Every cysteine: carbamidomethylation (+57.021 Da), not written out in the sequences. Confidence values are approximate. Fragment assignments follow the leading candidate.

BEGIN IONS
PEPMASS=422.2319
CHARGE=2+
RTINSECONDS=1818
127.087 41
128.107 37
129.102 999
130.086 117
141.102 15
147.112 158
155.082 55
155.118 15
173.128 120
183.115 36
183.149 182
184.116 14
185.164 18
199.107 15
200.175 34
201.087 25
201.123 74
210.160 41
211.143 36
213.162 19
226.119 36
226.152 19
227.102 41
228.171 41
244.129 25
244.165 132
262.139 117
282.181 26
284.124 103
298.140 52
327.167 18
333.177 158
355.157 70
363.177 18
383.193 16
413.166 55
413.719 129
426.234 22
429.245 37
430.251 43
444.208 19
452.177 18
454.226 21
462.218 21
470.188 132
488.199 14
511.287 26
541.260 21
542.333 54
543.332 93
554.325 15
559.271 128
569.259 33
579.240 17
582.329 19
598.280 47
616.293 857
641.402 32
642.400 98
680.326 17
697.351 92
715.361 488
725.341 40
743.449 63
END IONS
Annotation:
  147.11 y_1 +K
  262.14 y_2 +D
  333.18 y_3 +A
  462.22 y_4 +E
  559.27 y_5 +P
  616.29 y_6 +G
  715.36 y_7 +V
  228.17 b_2 +KV
  511.29 b_5 +GPE
  582.33 b_6 +A
  697.35 b_7 +D
  129.10 y_1-H2O
  130.09 y_1-NH3
  244.13 y_2-H2O
  444.21 y_4-H2O
  541.26 y_5-H2O
  598.28 y_6-H2O
  210.16 b_2-H2O
  211.14 b_2-NH3
  183.12 b_4-NH3^2+
  680.33 b_7-NH3
  200.18 a_2
  554.33 a_6
  413.72 parent-NH3^2+
  127.09 internal GP-CO
  155.08 internal GP
  199.11 internal PE-CO
  201.09 internal EA
  227.10 internal PE
  284.12 internal GPE
  298.14 internal PEA
  383.19 internal VGPE
  413.17 internal PEAD
Assignment: KVGPEADK
How sure: 0.99
PTMs: none
Bond coverage: 7 of 7
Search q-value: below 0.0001
Source protein: Fibrinogen gamma chain (FGG, P02679)
Species: Homo sapiens

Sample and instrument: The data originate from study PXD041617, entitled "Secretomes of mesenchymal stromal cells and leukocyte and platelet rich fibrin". The sample material stems from Homo sapiens. Recorded for this sample: material: L-PRF conditioned medium; extract: conditioned medium, 3 kDa ultrafiltration. Proteins were subjected to digestion with trypsin. Instrument: LTQ Orbitrap Elite, HCD.